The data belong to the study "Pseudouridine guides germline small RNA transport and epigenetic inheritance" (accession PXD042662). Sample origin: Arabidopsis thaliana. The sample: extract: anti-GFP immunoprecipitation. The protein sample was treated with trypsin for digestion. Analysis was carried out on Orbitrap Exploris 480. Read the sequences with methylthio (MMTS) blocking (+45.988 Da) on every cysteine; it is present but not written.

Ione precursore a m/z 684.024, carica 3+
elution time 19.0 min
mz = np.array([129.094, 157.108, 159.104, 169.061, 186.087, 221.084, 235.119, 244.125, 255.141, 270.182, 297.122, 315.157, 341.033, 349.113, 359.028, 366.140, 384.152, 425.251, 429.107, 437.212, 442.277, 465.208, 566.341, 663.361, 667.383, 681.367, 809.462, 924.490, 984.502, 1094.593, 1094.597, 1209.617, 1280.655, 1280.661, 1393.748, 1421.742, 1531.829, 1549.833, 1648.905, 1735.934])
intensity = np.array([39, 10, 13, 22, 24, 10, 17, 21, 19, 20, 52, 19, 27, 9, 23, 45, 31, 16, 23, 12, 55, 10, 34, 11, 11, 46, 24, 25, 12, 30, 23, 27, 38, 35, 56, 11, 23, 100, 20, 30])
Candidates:
1) EGQSVGVIADGIDKN(+0.98)GKPHK - 99%
Formula: C87H144N26O31 | Monoisotopic mass: 2049.0491 Da | Explained intensity: 57% | Measured neutral mass: 2049.050 Da | Order taken from the database: E1-Q3, G6-V7, G11-I12, G16-K20
Identified fragments: 1549.833 y15, 1393.748 y13, 297.122 b3-H2O, 681.367 y6, 1280.661 y12, 566.341 y5, 384.152 b4-H2O, 1735.934 y17, 1209.617 y11, 924.490 y8, 186.087 internal GQ, 809.462 y7, 1094.597 y10, 1531.829 y15-H2O, 169.061 b2-H2O, 270.182 internal GVI, 1648.905 y16, 235.119 internal PH